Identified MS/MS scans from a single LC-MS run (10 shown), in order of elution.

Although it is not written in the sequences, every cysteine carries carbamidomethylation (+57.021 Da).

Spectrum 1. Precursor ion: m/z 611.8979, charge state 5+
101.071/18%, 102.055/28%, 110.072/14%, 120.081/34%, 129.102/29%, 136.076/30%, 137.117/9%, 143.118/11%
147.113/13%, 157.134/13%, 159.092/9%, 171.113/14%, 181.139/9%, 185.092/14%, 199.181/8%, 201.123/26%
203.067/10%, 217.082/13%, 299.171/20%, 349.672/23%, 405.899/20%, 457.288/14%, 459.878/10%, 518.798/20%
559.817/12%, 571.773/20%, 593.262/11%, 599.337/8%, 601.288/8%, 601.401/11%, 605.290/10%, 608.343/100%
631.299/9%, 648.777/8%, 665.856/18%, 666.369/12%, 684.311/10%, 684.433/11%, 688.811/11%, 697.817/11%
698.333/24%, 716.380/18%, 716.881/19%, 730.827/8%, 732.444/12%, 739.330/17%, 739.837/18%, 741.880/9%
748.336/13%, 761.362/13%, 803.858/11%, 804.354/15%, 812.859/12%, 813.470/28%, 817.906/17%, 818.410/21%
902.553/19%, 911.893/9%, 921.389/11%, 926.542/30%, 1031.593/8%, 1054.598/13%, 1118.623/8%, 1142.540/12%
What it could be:
1. ECKEKEKPSYDTETDPSEGLMNVLKK (prob. 0.90)
Protein: Calcyclin-binding protein (CACYBP, Q9HB71)
Peak identities:
608.343: y11^2+
136.076: Y immonium
129.102: y1-H2O
102.055: a1
405.899: y11^3+
716.881: y13^2+ isotope
902.553: y8
739.837: b12-H2O^2+ isotope
716.380: y13^2+
665.856: y12^2+
739.330: b12-H2O^2+
804.354: b6
185.092: internal PS
171.113: internal GL
147.113: y1
217.082: internal DT
748.336: b12^2+
812.859: b13^2+
732.444: y6
559.817: y10^2+
601.401: y5
688.811: b11-H2O^2+
697.817: b11^2+
803.858: b13-H2O^2+
143.118: internal GL-CO
911.893: b15-H2O^2+
631.299: b10-H2O^2+
1031.593: y9
599.337: y11-H2O^2+
1118.623: y10

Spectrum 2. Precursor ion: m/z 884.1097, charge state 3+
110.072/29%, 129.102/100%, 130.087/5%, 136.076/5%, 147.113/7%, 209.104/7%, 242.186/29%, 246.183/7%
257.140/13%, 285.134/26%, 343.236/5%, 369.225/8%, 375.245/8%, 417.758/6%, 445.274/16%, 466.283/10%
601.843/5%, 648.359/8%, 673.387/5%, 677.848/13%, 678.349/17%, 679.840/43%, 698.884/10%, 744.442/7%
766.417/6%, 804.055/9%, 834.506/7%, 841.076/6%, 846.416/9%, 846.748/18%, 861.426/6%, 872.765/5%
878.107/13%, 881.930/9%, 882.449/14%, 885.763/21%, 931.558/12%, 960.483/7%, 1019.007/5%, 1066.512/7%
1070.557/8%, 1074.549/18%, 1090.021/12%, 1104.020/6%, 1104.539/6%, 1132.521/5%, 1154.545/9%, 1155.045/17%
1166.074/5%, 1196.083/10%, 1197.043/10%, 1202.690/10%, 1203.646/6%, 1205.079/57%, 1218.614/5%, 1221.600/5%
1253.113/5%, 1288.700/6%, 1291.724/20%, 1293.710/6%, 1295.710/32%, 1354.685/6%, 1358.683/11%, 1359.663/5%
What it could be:
1. LKTEGSDLCDRVSEMQKLDAQVK (prob. 0.90)
Protein: Dolichyl-diphosphooligosaccharide--protein glycosyltransferase subunit 1 (RPN1, P04843)
Peak identities:
129.102: y1-H2O
1205.079: y21^2+
679.840: y12-NH3^2+
242.186: b2
846.748: y22^3+ isotope
1155.045: y20^2+ isotope
445.274: y4
878.107: parent-H2O^3+
1090.021: y19^2+
1358.683: y12-NH3
1196.083: y21-H2O^2+
846.416: y22^3+
1154.545: y20^2+
147.113: y1
960.483: y16^2+
246.183: y2
766.417: y13^2+
673.387: y6
130.087: y1-NH3
343.236: b3

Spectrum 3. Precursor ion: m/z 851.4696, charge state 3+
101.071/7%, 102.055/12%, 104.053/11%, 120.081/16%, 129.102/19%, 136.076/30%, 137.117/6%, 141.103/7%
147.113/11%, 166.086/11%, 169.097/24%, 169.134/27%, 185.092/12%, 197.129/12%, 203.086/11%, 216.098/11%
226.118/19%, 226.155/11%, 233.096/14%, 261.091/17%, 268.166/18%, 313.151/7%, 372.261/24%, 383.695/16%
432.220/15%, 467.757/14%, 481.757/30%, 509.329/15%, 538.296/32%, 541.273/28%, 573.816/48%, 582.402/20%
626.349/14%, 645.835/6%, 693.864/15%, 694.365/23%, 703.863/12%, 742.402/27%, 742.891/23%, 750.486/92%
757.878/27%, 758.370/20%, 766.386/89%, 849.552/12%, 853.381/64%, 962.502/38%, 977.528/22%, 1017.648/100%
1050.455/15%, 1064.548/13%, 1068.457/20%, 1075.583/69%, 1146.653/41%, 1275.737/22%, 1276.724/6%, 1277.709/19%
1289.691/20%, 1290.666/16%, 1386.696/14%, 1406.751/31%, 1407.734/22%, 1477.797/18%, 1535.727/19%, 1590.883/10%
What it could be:
1. RSPEAPQPVIAMEEPAVPAPLPKK (prob. 0.99)
Protein: Hematopoietic lineage cell-specific protein (HCLS1, P14317)
Peak identities:
1017.648: y10
750.486: y7
766.386: b7
1075.583: b10
573.816: b11^2+
962.502: b9
538.296: b10^2+
1406.751: y13
481.757: b9^2+
541.273: b5
169.134: internal PV-CO
372.261: y3
169.097: internal AP
1275.737: y12
582.402: y5
129.102: y1-H2O
226.118: internal PQ
1535.727: b14
268.166: internal PAV
1477.797: y14
261.091: internal ME
383.695: b7^2+
509.329: y10^2+
432.220: b8^2+
233.096: internal ME-CO
703.863: b13^2+
849.552: y8
102.055: E immonium
197.129: internal PV
185.092: internal SP
226.155: internal PK
147.113: y1
104.053: M immonium
203.086: internal AM
1590.883: y15
101.071: Q immonium
141.103: internal AP-CO

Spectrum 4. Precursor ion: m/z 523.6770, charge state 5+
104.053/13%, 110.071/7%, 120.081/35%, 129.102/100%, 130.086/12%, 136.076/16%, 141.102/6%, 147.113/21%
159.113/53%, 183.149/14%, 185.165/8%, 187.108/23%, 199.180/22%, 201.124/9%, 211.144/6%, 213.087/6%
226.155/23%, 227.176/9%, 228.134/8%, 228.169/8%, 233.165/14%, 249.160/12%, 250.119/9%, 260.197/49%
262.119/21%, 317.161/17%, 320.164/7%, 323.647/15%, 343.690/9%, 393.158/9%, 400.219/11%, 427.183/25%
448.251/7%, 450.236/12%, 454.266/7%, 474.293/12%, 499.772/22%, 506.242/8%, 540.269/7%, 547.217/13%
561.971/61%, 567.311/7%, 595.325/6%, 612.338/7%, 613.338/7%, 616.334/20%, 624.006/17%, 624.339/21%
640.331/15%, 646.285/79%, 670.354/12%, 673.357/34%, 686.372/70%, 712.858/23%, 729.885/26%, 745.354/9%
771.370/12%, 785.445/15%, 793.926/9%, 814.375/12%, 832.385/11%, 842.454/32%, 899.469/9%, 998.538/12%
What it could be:
1. VKGDMDVSVPKVEGEMKVPDVDIK (prob. 0.99)
Protein: Neuroblast differentiation-associated protein AHNAK (AHNAK, Q09666)
Peak identities:
129.102: y1-H2O
646.285: b6
686.372: y6
561.971: y15^3+
159.113: internal VS-CO
260.197: y2
842.454: y15^2+
729.885: y13^2+
427.183: internal PDVD
187.108: internal VS
712.858: b14-NH3^2+
226.155: internal PK
624.339: y17^3+ isotope
147.113: y1
624.006: y17^3+
785.445: y7
323.647: b6^2+
640.331: internal PKVEGE
104.053: M immonium
130.086: y1-NH3
474.293: y4
814.375: b8-H2O
832.385: b8
400.219: b4
745.354: b7
343.690: y6^2+
793.926: y14^2+
506.242: b10-NH3^2+
228.169: b2
540.269: internal PDVDI
454.266: internal PKVE
213.087: internal PD
211.144: b2-NH3

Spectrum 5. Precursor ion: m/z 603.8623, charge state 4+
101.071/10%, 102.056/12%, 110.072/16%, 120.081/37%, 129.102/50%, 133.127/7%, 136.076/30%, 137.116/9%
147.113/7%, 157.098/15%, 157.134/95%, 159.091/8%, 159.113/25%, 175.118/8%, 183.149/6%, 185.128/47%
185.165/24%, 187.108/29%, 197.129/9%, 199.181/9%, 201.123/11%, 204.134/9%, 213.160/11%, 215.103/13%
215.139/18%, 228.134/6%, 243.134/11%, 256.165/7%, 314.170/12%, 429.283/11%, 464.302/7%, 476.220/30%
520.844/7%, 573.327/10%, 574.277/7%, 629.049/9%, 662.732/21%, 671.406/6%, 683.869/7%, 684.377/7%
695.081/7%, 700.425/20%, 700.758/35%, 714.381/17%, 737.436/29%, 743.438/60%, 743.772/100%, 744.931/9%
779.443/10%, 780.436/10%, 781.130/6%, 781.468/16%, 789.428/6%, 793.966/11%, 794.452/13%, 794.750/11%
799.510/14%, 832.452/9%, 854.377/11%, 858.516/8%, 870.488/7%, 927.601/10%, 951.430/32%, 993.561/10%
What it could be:
1. ALELTGLKVFGNEIKLEKPKGK (prob. 0.99)
Protein: Nucleolin (NCL, P19338)
Peak identities:
743.772: y20^3+ isotope
157.134: a2
743.438: y20^3+
129.102: y1-H2O
185.128: b2
120.081: F immonium
700.758: y19^3+ isotope
187.108: y2-NH3
662.732: y18^3+
700.425: y19^3+
781.468: y21^3+ isotope
799.510: y7
314.170: b3
102.056: E immonium
793.966: y14^2+
429.283: y4
927.601: y8
204.134: y2
629.049: y17^3+
147.113: y1
520.844: y9^2+
464.302: y8^2+
781.130: y21^3+

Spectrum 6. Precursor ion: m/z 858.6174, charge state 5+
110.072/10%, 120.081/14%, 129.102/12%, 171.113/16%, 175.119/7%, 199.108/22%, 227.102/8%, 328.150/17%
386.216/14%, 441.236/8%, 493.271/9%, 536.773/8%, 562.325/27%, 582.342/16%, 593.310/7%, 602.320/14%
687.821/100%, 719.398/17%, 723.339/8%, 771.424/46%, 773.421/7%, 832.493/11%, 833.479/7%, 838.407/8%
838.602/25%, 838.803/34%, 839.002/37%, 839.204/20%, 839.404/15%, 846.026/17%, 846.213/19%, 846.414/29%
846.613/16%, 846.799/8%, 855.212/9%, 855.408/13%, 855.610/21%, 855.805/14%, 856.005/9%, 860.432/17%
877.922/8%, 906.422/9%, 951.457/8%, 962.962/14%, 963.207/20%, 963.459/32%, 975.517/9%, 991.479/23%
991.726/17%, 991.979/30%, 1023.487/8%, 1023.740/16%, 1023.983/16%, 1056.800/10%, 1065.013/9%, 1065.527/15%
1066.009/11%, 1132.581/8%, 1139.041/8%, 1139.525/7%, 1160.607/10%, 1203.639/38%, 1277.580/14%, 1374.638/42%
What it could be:
1. TPELNLDQFHDKTPYTIM[+15.9949]FGPDKCGEDYKLHFIFR (prob. 0.90)
Protein: Calnexin (CANX, P27824)
Peak identities:
839.002: y34^5+ 3rd isotope
838.803: y34^5+ 2nd isotope
963.459: y15^2+ isotope
991.979: y16^2+ isotope
562.325: y8^2+
838.602: y34^5+ isotope
991.479: y16^2+
199.108: b2
855.610: parent-NH3^5+ 2nd isotope
719.398: y5
328.150: b3
171.113: a2
582.342: y4
962.962: y15^2+
855.805: parent-NH3^5+ 3rd isotope
120.081: F immonium
855.408: parent-NH3^5+ isotope
832.493: y6
110.072: H immonium
855.212: parent-NH3^5+
1065.013: y17^2+
838.407: y34^5+
441.236: b4
175.119: y1

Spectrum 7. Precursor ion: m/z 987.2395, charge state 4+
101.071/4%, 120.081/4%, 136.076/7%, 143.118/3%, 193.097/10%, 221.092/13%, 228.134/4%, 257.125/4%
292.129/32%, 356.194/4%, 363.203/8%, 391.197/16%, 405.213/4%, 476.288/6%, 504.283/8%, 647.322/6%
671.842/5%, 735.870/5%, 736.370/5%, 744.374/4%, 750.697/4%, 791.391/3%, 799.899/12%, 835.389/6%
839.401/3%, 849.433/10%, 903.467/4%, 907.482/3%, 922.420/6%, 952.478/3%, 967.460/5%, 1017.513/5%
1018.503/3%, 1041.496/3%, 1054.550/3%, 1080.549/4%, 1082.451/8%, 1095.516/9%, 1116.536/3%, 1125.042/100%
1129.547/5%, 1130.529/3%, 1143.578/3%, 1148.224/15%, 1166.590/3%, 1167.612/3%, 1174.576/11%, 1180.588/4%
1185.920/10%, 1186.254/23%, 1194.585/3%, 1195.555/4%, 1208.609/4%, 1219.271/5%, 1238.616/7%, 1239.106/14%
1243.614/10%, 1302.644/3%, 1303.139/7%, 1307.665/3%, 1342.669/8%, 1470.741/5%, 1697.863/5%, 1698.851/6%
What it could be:
1. GYAVLGGERGGPEVQQVPAGERPLWFICSGMGTQWR (prob. 0.90)
Protein: Fatty acid synthase (FASN, P49327)
Peak identities:
1125.042: y19^2+
292.129: b3
1186.254: y32^3+ isotope
391.197: b4
1148.224: y31^3+
221.092: b2
799.899: b16^2+
1174.576: y20^2+
193.097: a2
849.433: b17^2+
1185.920: y32^3+
1243.614: b13
1342.669: b14
504.283: b5
1082.451: y9
363.203: a4
1238.616: y21^2+
136.076: Y immonium
835.389: y7
922.420: y8
476.288: a5
647.322: y5
1017.513: b11
736.370: b15^2+ isotope
1697.863: b17
671.842: b14^2+
735.870: b15^2+
1470.741: b15
257.125: internal QQ
356.194: internal VQQ
228.134: internal VQ
101.071: Q immonium
903.467: b9
120.081: F immonium
1116.536: y19-NH3^2+
791.391: b16-NH3^2+

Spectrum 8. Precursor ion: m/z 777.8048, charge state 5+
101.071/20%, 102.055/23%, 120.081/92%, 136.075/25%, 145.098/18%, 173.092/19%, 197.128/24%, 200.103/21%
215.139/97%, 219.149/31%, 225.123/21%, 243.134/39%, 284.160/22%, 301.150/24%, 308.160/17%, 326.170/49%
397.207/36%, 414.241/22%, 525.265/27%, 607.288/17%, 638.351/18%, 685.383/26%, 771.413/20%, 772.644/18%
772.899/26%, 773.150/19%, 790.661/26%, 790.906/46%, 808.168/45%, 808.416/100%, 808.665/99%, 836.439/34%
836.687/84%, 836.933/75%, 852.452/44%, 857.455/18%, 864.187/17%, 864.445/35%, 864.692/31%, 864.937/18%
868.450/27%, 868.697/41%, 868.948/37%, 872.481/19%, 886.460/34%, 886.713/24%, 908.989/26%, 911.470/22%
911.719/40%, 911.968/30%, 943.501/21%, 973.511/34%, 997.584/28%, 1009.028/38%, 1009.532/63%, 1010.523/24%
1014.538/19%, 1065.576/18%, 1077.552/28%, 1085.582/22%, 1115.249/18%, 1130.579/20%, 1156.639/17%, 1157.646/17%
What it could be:
1. ELTAQIAAGRAEGSEAAELAEIYAKLEEIEADKAPAR (prob. 0.90)
Protein: ATP-binding cassette sub-family F member 3 (ABCF3, Q9NUQ8)
Peak identities:
215.139: a2
1009.532: y18^2+ isotope
326.170: b3-H2O
852.452: y15^2+
243.134: b2
1009.028: y18^2+
397.207: b4-H2O
886.460: b26^3+
973.511: y17^2+
525.265: b5-H2O
908.989: y16^2+
136.075: Y immonium
301.150: internal TAQ
102.055: a1
414.241: y4
200.103: internal AAG
225.123: b2-H2O
101.071: Q immonium
857.455: y8
638.351: b6-H2O
1065.576: y19^2+

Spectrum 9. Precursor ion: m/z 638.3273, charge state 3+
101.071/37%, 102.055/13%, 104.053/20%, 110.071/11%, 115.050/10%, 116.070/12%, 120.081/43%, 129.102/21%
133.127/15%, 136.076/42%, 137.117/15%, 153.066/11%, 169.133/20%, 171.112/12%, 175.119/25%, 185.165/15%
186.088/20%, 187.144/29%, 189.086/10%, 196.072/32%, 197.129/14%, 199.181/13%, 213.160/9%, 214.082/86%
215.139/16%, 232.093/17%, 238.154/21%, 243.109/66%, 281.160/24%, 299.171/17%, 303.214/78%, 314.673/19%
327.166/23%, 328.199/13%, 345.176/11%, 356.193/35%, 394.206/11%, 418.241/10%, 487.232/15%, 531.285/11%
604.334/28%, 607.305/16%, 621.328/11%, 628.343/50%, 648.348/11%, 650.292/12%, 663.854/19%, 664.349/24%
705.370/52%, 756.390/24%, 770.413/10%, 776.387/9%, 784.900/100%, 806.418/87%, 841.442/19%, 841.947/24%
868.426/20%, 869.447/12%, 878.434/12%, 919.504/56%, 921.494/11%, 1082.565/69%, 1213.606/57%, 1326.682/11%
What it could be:
1. [+43.0058]-STIGGQIMYLTGMVDKR (prob. 0.99)
Protein: Eukaryotic peptide chain release factor GTP-binding subunit ERF3A (GSPT1, P15170)
Peak identities:
784.900: y14^2+
806.418: y7
214.082: b2-H2O
303.214: y2
1082.565: y9
243.109: internal GGQ
1213.606: y10
919.504: y8
705.370: y6
136.076: Y immonium
101.071: Q immonium
356.193: internal IGGQ
187.144: internal TI-CO
175.119: y1
841.947: y15^2+ isotope
756.390: y13^2+
327.166: b3-H2O
186.088: internal GQ
104.053: M immonium
841.442: y15^2+
663.854: y11^2+
299.171: internal GQI
232.093: b2
607.305: y10^2+
215.139: internal TI
197.129: internal TI-H2O
171.112: internal IG
345.176: b3
648.348: y5
1326.682: y11
418.241: y3
115.050: internal GG
776.387: y14-NH3^2+

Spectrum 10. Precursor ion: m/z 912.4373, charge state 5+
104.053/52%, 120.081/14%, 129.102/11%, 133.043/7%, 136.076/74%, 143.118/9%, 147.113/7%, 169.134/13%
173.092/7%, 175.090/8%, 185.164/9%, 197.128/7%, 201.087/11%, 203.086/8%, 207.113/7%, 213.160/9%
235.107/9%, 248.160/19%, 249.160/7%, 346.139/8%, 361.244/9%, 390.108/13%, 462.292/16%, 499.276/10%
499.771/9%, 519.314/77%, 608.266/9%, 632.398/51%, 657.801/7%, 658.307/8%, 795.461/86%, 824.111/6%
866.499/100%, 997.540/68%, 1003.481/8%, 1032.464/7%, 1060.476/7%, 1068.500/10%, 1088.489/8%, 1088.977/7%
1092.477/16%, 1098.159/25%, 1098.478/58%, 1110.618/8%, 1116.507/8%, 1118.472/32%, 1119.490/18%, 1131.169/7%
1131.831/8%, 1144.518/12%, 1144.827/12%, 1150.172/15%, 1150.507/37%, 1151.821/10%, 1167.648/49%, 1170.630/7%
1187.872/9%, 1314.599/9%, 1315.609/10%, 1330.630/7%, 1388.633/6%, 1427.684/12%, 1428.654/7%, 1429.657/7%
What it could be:
1. EAYALCHCLPVLSTDKFKTDFYDQCNDVGLMAYLGTITK (prob. 0.99)
Protein: COP9 signalosome complex subunit 6 (COPS6, Q7L5N1)
Peak identities:
866.499: y8
795.461: y7
519.314: y5
136.076: Y immonium
997.540: y9
104.053: M immonium
632.398: y6
1167.648: y11
1150.507: b29^3+ isotope
1118.472: b9
1098.159: b27^3+
248.160: y2
462.292: y4
1150.172: b29^3+
120.081: F immonium
390.108: internal CND
169.134: internal PV-CO
1427.684: b12
129.102: y1-H2O
201.087: b2
499.276: y9^2+
1315.609: b11 isotope
1187.872: b30^3+
235.107: internal AY
1314.599: b11
213.160: internal VL
361.244: y3
185.164: internal VL-CO
608.266: b10^2+
175.090: internal MA-CO
1110.618: y10
1003.481: b17^2+
658.307: b11^2+ isotope
203.086: internal MA
346.139: b3-H2O
197.128: internal PV
657.801: b11^2+
1131.169: b28^3+
173.092: a2
207.113: internal AY-CO
133.043: C(cam) immonium
1330.630: b22^2+
147.113: y1

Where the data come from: The analysed material came from Homo sapiens. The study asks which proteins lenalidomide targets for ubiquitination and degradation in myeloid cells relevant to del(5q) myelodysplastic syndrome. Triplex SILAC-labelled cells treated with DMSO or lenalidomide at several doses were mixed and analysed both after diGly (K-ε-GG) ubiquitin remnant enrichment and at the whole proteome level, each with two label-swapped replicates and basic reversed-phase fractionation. Experimental condition: extract: whole proteome; method: triplex SILAC (light/medium/heavy), basic reversed-phase fractionation, Q Exactive; silac mix: light lenalidomide 1 uM, medium lenalidomide 10 uM, heavy DMSO; fraction: 04. Digestion was done with trypsin. Note that fragmentation was by HCD.